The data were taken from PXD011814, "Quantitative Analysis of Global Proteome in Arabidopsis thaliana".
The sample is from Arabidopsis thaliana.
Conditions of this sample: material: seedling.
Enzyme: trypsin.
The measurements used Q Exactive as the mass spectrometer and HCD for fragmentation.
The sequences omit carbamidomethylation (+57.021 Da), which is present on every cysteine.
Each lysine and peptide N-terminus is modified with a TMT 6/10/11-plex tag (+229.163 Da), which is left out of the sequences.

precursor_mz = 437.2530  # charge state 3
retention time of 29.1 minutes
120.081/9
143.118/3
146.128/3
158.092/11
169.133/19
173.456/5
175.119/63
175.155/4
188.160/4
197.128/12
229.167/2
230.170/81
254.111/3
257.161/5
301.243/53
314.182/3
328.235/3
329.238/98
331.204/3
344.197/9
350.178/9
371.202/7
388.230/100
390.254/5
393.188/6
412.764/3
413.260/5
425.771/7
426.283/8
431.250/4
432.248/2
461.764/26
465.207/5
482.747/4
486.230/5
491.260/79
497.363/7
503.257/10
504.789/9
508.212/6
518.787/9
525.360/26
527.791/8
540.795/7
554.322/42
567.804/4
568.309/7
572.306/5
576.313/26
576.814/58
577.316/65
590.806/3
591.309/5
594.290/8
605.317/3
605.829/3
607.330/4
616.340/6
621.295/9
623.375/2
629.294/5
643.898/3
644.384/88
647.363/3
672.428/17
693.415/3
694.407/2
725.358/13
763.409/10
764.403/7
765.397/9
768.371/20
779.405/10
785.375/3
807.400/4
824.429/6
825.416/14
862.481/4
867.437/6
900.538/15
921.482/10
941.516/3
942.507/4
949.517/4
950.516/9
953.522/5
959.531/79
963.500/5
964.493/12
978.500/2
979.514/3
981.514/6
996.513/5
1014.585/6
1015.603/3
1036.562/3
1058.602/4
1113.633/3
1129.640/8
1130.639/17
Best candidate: unknown
Observed mass: 1308.737 Da